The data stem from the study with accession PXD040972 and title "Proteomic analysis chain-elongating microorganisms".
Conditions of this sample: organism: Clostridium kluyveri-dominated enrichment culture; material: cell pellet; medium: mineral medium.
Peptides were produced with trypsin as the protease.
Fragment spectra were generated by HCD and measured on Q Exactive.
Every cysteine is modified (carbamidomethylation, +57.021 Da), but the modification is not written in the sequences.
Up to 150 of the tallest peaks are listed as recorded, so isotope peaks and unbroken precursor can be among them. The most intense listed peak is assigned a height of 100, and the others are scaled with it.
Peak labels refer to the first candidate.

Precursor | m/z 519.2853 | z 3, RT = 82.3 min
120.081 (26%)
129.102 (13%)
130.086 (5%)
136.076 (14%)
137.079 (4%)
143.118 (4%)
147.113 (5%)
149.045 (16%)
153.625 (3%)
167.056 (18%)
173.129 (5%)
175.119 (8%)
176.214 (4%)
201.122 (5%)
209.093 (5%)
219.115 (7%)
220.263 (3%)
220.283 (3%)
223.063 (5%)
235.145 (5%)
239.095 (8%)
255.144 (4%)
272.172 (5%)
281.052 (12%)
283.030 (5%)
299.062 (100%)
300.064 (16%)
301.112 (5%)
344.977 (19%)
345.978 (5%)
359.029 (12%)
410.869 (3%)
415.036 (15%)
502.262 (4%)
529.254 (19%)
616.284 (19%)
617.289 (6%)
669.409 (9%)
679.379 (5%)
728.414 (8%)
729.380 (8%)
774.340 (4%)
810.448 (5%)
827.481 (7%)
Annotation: y1 at 175.12, y2 at 272.17, y4 at 529.25, y5 at 616.28, y6 at 729.38, b7 at 728.41, b8 at 827.48, y2-NH3 at 255.14, b8-NH3 at 810.45, immonium F at 120.08, y5 13C at 617.29
Putative peptide: KGPAFLNVLSPCPR, strong, 90%
Elemental formula: C70H114N20O18S; Intensity explained: 25%; Bonds covered: 6 of 13; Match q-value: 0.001; Measured neutral mass: 1554.834 Da; Order not fixed by the main ion series: K1-N7, P11-C12